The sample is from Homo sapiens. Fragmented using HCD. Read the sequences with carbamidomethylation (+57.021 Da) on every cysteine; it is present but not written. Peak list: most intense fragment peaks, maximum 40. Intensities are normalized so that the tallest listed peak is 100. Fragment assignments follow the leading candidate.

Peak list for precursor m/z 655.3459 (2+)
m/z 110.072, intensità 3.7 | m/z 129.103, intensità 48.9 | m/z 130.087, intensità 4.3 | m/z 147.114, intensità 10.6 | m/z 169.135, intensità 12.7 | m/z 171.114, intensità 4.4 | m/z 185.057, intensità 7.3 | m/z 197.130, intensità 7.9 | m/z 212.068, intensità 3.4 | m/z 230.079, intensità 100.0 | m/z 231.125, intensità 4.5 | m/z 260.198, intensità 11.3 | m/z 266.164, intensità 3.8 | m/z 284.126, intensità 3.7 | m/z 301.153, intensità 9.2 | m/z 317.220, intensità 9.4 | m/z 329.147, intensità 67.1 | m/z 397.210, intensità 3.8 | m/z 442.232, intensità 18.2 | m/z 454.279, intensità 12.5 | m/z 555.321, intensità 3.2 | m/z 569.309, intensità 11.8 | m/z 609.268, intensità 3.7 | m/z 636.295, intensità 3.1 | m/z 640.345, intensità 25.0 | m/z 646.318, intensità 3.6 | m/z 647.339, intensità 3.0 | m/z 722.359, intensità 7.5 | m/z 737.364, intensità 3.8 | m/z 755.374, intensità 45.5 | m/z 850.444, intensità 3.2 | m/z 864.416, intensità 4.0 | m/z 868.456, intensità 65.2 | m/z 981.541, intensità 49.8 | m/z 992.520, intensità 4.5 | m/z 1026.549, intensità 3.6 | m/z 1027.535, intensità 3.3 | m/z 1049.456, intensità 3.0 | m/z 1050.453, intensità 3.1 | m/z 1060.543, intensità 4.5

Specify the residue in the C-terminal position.
Lysine (K).

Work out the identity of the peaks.
y1 +K	147.114
y2 +I	260.198
y4 +GH	454.279
y5 +D	569.309
y6 +A	640.345
y7 +D	755.374
y8 +L	868.456
y9 +L	981.541
b2 +DN	230.079
b3 +V	329.147
b4 +L	442.232
b5 +L	555.321
y1-H2O	129.103
y1-NH3	130.087
y7-H2O	737.364
y8-H2O	850.444
b2-H2O	212.068
a3	301.153
H immonium	110.072

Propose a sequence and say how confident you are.
DNVLLDADGHIK (confidence 99%)

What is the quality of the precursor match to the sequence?
theoretical_mz=655.3410; error=+7.5 ppm.

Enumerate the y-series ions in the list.
y1, y2, y4, y5, y6, y7, y8 and y9.